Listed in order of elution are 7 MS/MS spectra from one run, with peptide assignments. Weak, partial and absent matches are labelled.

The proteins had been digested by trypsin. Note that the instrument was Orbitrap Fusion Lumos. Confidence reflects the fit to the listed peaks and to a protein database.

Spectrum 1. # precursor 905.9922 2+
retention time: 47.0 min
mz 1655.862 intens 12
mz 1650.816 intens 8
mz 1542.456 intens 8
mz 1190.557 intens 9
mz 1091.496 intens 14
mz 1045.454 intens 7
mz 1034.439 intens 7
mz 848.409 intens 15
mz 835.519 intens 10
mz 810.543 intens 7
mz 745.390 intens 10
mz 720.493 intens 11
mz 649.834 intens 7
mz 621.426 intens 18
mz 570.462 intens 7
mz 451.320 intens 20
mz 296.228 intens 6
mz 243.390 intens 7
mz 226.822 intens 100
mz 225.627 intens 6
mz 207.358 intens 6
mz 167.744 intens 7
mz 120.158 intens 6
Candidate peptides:
* [TMTpro]-GQNEDQN[Deamidated]VGIK[TMTpro] (95%)
Error: -1.1 ppm; Measured neutral mass: 1809.970 Da
Annotated peaks:
- y1, 451.320
- y3, 621.426
- y4, 720.493
- y5, 835.519
- b5, 848.409
- b7, 1091.496
- b8, 1190.557

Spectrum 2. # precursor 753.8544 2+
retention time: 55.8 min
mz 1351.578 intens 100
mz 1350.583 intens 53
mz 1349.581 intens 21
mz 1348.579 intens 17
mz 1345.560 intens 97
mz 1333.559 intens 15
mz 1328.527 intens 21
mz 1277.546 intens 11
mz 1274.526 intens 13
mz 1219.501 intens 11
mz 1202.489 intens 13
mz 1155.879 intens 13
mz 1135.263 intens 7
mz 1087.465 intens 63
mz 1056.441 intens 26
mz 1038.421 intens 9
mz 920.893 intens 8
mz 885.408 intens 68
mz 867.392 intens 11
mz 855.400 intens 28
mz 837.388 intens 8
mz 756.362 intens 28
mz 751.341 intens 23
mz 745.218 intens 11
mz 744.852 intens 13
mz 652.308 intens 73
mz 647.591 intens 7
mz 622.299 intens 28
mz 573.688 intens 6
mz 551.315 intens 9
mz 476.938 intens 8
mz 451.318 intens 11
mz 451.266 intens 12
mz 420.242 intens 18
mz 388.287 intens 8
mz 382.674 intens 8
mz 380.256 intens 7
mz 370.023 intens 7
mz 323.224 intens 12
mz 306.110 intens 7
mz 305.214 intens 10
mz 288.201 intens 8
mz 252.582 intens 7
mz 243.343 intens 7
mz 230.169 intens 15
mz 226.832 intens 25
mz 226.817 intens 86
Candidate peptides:
* [TMTpro]-DSDEDW[Trp->Kynurenin]YLR (85%)
Error: -1.1 ppm; Measured neutral mass: 1505.694 Da
Annotated peaks:
- y2, 288.201
- y3, 451.266
- y5, 756.362
- y6, 885.408
- y8, 1087.465
- b1, 420.242
- b3, 622.299
- b4, 751.341
- b6, 1056.441
- b7, 1219.501
- y6-H2O, 867.392
- b6-H2O, 1038.421
- precursor-H2O 2+, 744.852
- intact tag, 305.214

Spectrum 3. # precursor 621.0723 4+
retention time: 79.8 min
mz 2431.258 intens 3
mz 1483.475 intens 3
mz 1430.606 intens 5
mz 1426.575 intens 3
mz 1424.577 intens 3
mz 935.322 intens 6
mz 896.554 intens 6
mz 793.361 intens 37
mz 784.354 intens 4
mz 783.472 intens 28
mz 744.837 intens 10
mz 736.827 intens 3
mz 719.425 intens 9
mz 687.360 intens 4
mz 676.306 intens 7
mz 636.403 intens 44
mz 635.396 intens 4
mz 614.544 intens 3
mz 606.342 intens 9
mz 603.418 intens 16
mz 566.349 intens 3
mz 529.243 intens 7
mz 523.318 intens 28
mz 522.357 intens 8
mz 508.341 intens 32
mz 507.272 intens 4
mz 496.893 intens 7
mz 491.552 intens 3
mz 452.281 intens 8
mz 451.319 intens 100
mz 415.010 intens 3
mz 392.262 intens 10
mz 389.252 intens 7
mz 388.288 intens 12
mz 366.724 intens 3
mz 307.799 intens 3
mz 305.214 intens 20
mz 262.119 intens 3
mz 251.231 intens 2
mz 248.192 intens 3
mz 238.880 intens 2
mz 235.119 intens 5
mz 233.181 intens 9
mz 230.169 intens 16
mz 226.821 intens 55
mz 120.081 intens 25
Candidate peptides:
* [TMTpro]-FAIFIPHNDNGYDEAK[TMTpro] with a sodium ion in place of a proton (+21.982 Da); the site is not settled (90%)
Measured neutral mass: 2480.260 Da
Annotated peaks:
- y1, 451.319
- y2, 522.357
- y9 2+, 676.306
- y10 2+, 744.837
- y10 3+, 496.893
- y11 2+, 793.361
- y11 3+, 529.243
- b1, 452.281
- b2, 523.318
- b3, 636.403
- b4, 783.472
- b5, 896.554
- y11-H2O 2+, 784.354
- int PH, 235.119
- F immonium, 120.081
- intact tag, 305.214

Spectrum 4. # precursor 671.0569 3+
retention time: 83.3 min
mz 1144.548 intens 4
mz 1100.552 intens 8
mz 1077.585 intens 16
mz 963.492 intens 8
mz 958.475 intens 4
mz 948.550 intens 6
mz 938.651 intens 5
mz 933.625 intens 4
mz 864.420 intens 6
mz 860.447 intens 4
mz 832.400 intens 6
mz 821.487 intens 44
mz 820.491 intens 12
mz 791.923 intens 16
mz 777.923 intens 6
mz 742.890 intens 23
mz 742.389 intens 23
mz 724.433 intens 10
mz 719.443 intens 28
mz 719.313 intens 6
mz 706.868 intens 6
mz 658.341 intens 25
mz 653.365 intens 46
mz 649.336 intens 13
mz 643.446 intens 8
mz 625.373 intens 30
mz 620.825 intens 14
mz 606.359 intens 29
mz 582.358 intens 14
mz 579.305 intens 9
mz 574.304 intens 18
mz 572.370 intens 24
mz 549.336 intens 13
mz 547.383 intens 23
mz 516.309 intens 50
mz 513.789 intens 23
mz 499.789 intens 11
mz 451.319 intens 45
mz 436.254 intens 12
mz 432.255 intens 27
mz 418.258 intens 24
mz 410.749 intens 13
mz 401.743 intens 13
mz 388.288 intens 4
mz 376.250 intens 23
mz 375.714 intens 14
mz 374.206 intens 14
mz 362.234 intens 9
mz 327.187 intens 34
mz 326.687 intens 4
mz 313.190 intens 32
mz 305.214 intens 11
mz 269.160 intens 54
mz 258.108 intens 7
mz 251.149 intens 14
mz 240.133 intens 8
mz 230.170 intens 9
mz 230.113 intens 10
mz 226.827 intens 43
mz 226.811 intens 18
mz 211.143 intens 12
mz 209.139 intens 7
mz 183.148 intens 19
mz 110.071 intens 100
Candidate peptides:
* [TMTpro]-MIGLTQEIPAAMK[TMTpro] (99%)
Error: -0.7 ppm; Measured neutral mass: 2010.149 Da
Annotated peaks:
- y1, 451.319
- y2, 582.358
- y4, 724.433
- y5, 821.487
- b1, 436.254
- b2, 549.336
- b3, 606.359
- b4, 719.443
- b5, 820.491
- b6, 948.550
- b7, 1077.585
- intact tag, 305.214

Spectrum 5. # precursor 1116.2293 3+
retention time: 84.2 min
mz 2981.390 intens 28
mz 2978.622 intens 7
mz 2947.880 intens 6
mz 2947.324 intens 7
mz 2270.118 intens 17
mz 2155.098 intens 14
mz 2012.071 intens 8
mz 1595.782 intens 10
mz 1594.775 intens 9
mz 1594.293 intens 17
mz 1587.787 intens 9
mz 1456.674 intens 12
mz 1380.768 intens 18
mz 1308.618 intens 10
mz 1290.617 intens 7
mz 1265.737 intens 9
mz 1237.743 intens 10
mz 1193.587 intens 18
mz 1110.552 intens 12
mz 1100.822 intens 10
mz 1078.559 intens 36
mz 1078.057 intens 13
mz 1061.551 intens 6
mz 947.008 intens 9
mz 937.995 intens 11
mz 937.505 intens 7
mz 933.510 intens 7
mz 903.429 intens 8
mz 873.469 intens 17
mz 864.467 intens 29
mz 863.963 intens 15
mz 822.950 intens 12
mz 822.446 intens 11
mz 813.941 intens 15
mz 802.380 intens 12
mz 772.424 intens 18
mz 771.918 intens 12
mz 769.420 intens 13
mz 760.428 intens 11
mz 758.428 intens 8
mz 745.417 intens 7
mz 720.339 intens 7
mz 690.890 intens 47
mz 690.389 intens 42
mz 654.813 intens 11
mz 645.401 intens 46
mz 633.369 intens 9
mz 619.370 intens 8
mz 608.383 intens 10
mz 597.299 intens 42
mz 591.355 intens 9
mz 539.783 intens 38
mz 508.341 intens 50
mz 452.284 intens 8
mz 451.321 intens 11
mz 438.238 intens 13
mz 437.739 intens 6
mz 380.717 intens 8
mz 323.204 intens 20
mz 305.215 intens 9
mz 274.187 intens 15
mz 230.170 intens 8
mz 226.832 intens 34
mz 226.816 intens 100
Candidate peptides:
* [TMTpro]-FRPYVGAGINYTTFFDN[Deamidated]GFNDHGK[TMTpro] (99%)
Error: -1.3 ppm; Measured neutral mass: 3345.666 Da
Annotated peaks:
- y1, 451.321
- y2, 508.341
- y3, 645.401
- y3 2+, 323.204
- y4, 760.428
- y4 2+, 380.717
- y5 2+, 437.739
- y7, 1078.559
- y7 2+, 539.783
- y8, 1193.587
- y8 2+, 597.299
- y9, 1308.618
- y9 2+, 654.813
- b1, 452.284
- b2, 608.383
- b9, 1265.737
- b9 2+, 633.369
- b10 2+, 690.389
- b11 2+, 771.918
- b12 2+, 822.446
- b2-NH3, 591.355
- b12-NH3 2+, 813.941
- b13-H2O 2+, 863.963
- b13-NH3 2+, 864.467
- b14-H2O 2+, 937.505
- b14-NH3 2+, 937.995
- a9, 1237.743
- precursor-NH3 3+, 1110.552
- intact tag, 305.215
- b10 2+ M+1, 690.890
- b11 2+ M+1, 772.424
- b12 2+ M+1, 822.950

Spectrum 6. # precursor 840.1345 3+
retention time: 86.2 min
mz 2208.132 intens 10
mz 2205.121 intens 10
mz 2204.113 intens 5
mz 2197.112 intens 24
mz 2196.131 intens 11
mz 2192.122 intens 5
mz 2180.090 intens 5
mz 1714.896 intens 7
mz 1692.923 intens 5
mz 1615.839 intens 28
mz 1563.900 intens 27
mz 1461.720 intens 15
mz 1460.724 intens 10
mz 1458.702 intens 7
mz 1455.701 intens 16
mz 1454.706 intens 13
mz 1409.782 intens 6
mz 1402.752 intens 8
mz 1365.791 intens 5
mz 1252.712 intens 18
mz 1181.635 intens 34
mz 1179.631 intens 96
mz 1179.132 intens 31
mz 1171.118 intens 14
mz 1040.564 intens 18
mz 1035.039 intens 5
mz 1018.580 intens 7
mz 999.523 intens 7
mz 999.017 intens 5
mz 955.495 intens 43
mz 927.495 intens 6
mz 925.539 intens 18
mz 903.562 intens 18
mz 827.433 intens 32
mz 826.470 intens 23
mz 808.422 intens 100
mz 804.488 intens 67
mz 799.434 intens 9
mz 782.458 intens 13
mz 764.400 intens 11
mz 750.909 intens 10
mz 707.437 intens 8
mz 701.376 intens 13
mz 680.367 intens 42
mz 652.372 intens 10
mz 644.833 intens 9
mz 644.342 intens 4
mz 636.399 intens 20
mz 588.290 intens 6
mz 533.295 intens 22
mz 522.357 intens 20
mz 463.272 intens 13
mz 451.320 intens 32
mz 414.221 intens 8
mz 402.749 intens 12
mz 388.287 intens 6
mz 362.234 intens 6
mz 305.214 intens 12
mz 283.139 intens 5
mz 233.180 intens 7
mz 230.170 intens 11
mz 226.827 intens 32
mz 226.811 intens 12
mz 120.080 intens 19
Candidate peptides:
* [TMTpro]-GGNFFQPTILVDVPANAK[TMTpro] + a sodium ion in place of a proton (+21.982 Da) (site open) (90%)
Measured neutral mass: 2517.382 Da
Annotated peaks:
- y1, 451.320
- y2, 522.357
- y3, 636.399
- y4, 707.437
- y5, 804.488
- y5 2+, 402.749
- y6, 903.562
- y7, 1040.564
- y9, 1252.712
- y10, 1365.791
- y12, 1563.900
- y12 2+, 782.458
- b1, 362.234
- b3, 533.295
- b4, 680.367
- b5, 827.433
- b6, 955.495
- b12, 1615.839
- b13, 1714.896
- a4, 652.372
- a6, 927.495
- int PAN, 283.139
- F immonium, 120.080
- intact tag, 305.214

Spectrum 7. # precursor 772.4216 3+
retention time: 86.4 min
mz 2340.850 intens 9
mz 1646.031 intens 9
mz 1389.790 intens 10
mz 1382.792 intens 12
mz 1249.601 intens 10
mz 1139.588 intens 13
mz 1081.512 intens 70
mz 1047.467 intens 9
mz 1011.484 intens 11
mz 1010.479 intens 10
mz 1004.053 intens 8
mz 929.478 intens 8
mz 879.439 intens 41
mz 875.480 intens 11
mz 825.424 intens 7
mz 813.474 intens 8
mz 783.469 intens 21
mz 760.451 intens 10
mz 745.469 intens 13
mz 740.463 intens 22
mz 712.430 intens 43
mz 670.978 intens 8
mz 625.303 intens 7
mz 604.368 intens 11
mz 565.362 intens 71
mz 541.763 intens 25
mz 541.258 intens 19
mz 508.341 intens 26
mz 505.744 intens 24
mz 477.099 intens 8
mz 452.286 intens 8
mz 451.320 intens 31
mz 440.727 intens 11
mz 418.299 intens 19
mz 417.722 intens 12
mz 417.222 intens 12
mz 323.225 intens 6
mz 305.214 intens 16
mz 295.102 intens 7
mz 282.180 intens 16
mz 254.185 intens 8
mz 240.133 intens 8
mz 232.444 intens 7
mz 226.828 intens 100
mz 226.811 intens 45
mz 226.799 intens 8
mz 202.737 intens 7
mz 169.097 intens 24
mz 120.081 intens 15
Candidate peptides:
* [TMTpro]-ATGTS[Formyl]EMAPALVAAFGGK[TMTpro] (40%)
* [TMTpro]-ATGT[Formyl]SEMAPALVAAFGGK[TMTpro] (25%)
* [TMTpro]-AT[Formyl]GTSEMAPALVAAFGGK[TMTpro] (25%)
Measured neutral mass: 2314.243 Da
Annotated peaks under the best match:
- y1, 451.320
- y2, 508.341
- y3, 565.362
- y4, 712.430
- y5, 783.469
- b6, 879.439
- b7, 1010.479
- b8, 1081.512
- b10, 1249.601
- int APA, 240.133
- int PAL, 282.180
- int PALVA, 452.286
- F immonium, 120.081
- intact tag, 305.214
- b7 M+1, 1011.484